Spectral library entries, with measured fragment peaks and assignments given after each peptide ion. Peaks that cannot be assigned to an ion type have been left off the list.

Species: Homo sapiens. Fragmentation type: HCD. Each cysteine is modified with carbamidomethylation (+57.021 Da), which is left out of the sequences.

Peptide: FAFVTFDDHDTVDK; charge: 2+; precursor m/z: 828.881
120.081: 100 imm(F)
129.102: 13 y1-H2O
130.086: 9 y1-NH3
147.113: 18 y1
191.118: 36 a2
201.124: 8 internal VT
219.113: 83 b2
219.148: 31 internal FV-CO
247.145: 13 internal FV
262.140: 19 y2
330.182: 7 internal FVT-H2O
348.192: 7 internal FVT
366.181: 77 b3
462.256: 12 y4
546.238: 8 y9++
577.285: 18 y5
596.759: 20 y10++
646.296: 12 y11++
714.343: 24 y6
719.828: 15 y12++
944.394: 34 y8
1091.463: 45 y9
1174.511: 10 y10-H2O
1175.522: 11 y10-H2O isotope
1192.512: 98 y10
1291.581: 33 y11
1438.646: 12 y12
Confidence in the match: 99%